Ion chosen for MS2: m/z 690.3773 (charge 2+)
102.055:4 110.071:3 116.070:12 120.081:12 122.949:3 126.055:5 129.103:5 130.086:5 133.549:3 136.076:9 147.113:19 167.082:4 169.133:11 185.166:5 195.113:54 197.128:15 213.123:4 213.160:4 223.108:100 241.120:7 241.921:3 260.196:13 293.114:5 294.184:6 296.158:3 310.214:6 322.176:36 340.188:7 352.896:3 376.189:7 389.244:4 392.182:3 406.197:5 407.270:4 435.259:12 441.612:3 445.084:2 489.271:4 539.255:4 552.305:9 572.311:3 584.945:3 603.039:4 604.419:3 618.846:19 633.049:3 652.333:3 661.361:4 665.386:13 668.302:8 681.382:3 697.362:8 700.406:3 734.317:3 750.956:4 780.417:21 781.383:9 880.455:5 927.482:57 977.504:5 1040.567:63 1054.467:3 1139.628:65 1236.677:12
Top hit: (ac)-TPVLFDIYEIK
Probability: 0.99
Competing matches: none in contention
PTMs: acetylation on the N-terminus
Explained intensity: 79%
Bonds covered: 10 of 10
Matched peaks: [(102.06, "E immonium"), (116.07, "a1"), (120.08, "F immonium"), (129.10, "y1-H2O"), (130.09, "y1-NH3"), (136.08, "Y immonium"), (147.11, "y1"), (169.13, "int PV-CO"), (185.17, "int VL-CO"), (197.13, "int PV"), (213.12, "a2"), (213.16, "int VL"), (223.11, "b2-H2O"), (241.12, "b2"), (260.20, "y2"), (293.11, "int YE"), (310.21, "int PVL"), (322.18, "b3-H2O"), (340.19, "b3"), (376.19, "int LFD"), (389.24, "y3"), (392.18, "int DIY"), (406.20, "int IYE"), (435.26, "b4-H2O"), (489.27, "int LFDI"), (552.31, "y4"), (572.31, "int PVLFD"), (618.85, "y10++"), (665.39, "y5"), (681.38, "p-H2O++"), (697.36, "b6-H2O"), (780.42, "y6"), (927.48, "y7"), (1040.57, "y8"), (1139.63, "y9"), (1236.68, "y10")]

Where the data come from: Derived from Homo sapiens. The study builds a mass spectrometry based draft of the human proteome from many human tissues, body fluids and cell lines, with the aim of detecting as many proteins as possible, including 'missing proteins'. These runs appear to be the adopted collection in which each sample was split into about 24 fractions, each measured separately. Digestion: trypsin. Fragmentation | HCD.